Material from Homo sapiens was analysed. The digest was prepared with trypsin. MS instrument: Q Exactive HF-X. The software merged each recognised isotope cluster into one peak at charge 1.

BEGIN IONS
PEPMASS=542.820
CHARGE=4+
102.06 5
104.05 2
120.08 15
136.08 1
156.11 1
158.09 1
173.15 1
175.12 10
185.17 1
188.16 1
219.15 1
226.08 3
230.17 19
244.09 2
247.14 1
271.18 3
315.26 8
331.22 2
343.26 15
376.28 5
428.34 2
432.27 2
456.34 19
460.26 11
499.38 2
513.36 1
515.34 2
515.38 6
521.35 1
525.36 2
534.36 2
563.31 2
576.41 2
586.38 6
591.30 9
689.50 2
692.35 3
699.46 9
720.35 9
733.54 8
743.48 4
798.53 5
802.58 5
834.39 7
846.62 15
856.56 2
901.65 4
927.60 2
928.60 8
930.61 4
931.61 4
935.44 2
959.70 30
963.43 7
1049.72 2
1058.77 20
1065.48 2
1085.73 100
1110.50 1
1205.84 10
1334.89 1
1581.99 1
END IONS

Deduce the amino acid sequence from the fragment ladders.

Precursor record: m/z 542.820 | charge 4+ | neutral mass 2167.251 Da.

The y ions, taken from the C-terminus, build up from water plus a proton (19.018):
y1 376.28: +357.26 = K(+229.16)
y2 733.54: +357.26 = K(+229.16)
y3 846.62: +113.08 = L/I
y4 959.70: +113.08 = L/I
y5 1058.77: +99.07 = V
y6 1205.84: +147.07 = F
y7 1334.89: +129.05 = E
Gap between the last y ion and the whole peptide (MH+): 833.37 = an open gap

The b series goes from the N-terminus, and its starting value is a proton (1.007):
b1 331.22: +330.21 = T with the terminal +229.16
b2 460.26: +129.04 = E
b3 591.30: +131.04 = M
b4 720.35: +129.05 = E
b5 834.39: +114.04 = N
b6 963.43: +129.04 = E
b7 1110.50: +147.07 = F

The peptide matched here is [TMT6plex]-TEMENEFVLIK[TMT6plex]K[TMT6plex]; its mass is calculated as 2167.253 Da. The steps do not tell L from I, so the letters chosen there are not shown by the ladders.

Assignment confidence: firm, 99%
Ion assignments:
- 102.06: immonium E
- 104.05: immonium M
- 120.08: immonium F
- 230.17: intact tag
- 331.22: b1
- 376.28: y1
- 432.27: a2
- 460.26: b2
- 563.31: a3
- 591.30: b3
- 692.35: a4
- 720.35: b4
- 733.54: y2
- 834.39: b5
- 846.62: y3
- 935.44: a6
- 959.70: y4
- 963.43: b6
- 1058.77: y5
- 1110.50: b7
- 1205.84: y6
- 1334.89: y7